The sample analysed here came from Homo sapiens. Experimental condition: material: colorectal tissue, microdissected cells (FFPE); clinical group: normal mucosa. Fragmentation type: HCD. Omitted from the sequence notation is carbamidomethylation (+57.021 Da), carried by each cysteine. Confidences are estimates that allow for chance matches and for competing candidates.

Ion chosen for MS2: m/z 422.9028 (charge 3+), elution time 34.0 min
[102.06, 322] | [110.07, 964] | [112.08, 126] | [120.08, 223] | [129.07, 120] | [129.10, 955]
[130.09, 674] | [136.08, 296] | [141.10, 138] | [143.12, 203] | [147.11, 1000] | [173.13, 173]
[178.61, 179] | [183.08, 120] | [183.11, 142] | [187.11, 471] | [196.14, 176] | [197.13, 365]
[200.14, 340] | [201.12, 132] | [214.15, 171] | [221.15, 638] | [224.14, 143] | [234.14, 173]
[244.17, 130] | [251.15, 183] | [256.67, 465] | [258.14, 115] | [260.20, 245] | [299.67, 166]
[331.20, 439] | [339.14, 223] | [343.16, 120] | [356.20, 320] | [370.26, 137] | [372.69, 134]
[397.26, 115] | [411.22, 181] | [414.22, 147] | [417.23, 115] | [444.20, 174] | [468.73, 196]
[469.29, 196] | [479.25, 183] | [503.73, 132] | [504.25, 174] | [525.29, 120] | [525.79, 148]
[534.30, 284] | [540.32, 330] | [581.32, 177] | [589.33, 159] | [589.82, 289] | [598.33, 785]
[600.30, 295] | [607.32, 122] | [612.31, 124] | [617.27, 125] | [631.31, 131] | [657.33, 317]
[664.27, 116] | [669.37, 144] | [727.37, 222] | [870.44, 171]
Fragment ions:
147.11 y1 +K
260.20 y2 +I
397.26 y3 +H
598.33 y5 +SN
299.67 y5 2+
727.37 y6 +E
534.30 y9 2+ +RIA
356.20 b3 +AQR
178.61 b3 2+
469.29 b4 +I
540.32 b5 +A
669.37 b6 +E
870.44 b8 +SN
504.25 b9 2+ +H
129.10 y1-H2O
130.09 y1-NH3
525.79 y9-NH3 2+
589.82 y10-NH3 2+
183.08 b2-NH3
417.23 precursor-NH3 3+
251.15 int. HI
339.14 int. SNH
102.06 imm. E
110.07 imm. H
What it could be: {"AQRIAESNHIK": "99%"}
PTMs: none
Chemical formula: C53H91N19O17
Measured neutral mass: 1265.687 Da
Residues whose order the peaks leave open: A1-Q2, S7-N8